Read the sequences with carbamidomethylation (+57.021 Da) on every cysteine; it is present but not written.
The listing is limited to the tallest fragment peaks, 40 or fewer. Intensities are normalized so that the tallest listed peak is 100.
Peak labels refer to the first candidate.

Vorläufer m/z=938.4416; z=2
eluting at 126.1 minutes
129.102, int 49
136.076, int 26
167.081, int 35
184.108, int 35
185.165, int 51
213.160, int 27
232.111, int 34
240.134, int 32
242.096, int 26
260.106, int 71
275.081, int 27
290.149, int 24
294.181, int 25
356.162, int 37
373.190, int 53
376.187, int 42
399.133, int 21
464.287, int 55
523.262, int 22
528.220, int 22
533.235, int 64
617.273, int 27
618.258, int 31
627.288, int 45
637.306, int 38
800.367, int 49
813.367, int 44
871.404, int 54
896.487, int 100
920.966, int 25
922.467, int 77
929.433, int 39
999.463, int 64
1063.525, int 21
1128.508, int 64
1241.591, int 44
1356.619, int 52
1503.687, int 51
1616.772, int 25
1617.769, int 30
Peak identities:
* 523.262 = y4
* 637.306 = y5 +N
* 800.367 = y6 +Y
* 871.404 = y7 +A
* 999.463 = y8 +Q
* 1128.508 = y9 +E
* 1241.591 = y10 +L
* 1356.619 = y11 +D
* 1503.687 = y12 +F
* 1616.772 = y13 +L
* 260.106 = b2 +QM
* 373.190 = b3 +L
* 242.096 = b2-18
* 356.162 = b3-17
* 617.273 = b5-18
* 618.258 = b5-17
* 232.111 = a2
* 929.433 = p-18^2
* 376.187 = internal LFD
* 136.076 = Imm-Y
* 1617.769 = y13 M+1
Candidate sequences:
1. QMLFDLEQAYNSFNR 99%
Modified residues: none
Calculated monoisotopic mass: 1874.8621 Da
Bonds covered: 10 of 14
Protein's organism: Nematostella vectensis
Neutral mass: 1874.869 Da
Residues the ladder does not order: Q1-M2, S12-R15

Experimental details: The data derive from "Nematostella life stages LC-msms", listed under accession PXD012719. The origin of the sample is Nematostella vectensis. The proteins had been digested by trypsin. Fragmentation by HCD; spectra measured on Q Exactive.